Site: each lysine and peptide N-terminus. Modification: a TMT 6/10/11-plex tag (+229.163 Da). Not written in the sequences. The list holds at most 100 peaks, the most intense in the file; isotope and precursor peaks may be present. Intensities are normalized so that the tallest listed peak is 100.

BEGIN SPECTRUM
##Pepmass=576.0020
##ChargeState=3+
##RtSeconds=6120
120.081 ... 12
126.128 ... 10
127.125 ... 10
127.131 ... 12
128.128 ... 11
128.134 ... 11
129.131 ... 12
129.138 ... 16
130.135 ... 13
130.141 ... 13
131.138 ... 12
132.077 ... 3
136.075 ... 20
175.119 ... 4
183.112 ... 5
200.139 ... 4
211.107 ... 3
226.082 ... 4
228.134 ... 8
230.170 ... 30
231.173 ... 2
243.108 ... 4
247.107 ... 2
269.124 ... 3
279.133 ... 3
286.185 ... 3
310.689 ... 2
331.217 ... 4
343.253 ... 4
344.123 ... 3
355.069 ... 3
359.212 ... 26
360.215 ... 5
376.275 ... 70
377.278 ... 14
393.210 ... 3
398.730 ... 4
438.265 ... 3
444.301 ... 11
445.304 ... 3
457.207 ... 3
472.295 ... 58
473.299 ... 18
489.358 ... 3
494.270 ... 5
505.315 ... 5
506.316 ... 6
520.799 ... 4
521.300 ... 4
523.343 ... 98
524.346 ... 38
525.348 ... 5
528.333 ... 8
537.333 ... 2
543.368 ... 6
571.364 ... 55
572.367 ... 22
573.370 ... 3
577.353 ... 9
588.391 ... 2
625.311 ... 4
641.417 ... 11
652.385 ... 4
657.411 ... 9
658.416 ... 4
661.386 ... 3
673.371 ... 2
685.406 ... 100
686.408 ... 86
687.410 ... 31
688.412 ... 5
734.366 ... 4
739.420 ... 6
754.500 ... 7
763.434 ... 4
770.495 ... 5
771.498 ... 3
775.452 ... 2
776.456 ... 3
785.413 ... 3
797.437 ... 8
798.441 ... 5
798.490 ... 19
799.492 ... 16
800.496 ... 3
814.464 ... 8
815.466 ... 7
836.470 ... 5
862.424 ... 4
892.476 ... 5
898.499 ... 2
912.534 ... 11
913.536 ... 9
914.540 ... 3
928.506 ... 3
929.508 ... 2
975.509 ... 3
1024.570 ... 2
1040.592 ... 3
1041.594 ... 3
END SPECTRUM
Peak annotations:
* 685.406 = b4
* 523.343 = y2
* 686.408 = b4 M+1
* 376.275 = y1
* 472.295 = b2
* 571.364 = b3
* 524.346 = y2 M+1
* 687.410 = b4 M+2
* 230.170 = intact tag
* 359.212 = b1
* 572.367 = b3 M+1
* 136.075 = immonium Y
* 798.490 = b5
* 473.299 = b2 M+1
* 129.138 = reporter ion
* 799.492 = b5 M+1
* 377.278 = y1 M+1
* 130.135 = reporter ion
* 130.141 = reporter ion
* 131.138 = reporter ion
* 129.131 = reporter ion
* 120.081 = immonium F
* 127.131 = reporter ion
* 912.534 = b6
* 128.134 = reporter ion
* 128.128 = reporter ion
* 444.301 = a2
* 127.125 = reporter ion
* 126.128 = reporter ion
* 913.536 = b6 M+1
* 657.411 = a4
* 814.464 = y4
* 797.437 = y4-NH3
* 228.134 = int(NL)
* 815.466 = y4 M+1
* 543.368 = a3
* 506.316 = y2-NH3
* 770.495 = a5
* 525.348 = y2 M+2
* 798.441 = y4-NH3 M+1
* 360.215 = b1 M+1
* 688.412 = b4 M+3
* 200.139 = int(NL-CO)
* 331.217 = a1
* 243.108 = int(NQ)
* 658.416 = a4 M+1
* 771.498 = a5 M+1
* 800.496 = b5 M+2
* 573.370 = b3 M+2
* 1041.594 = y6
* 1040.592 = b7
* 445.304 = a2 M+1
* 914.540 = b6 M+2
* 928.506 = y5
* 231.173 = intact tag M+1
* 929.508 = y5 M+1
* 1024.570 = y6-NH3
Best candidate: EIVNLNQYFK
Certainty: 0.99
Calculated mass: 1724.9867 Da
Intensity explained: 86%
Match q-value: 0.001
Protein: TBC1 domain family member 23 (TBC1D23, Q9VPW9)
Protein's organism: Drosophila melanogaster

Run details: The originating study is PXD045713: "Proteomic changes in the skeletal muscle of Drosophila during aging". organism=Drosophila melanogaster. Digestion: trypsin. These are HCD spectra acquired on Orbitrap Fusion.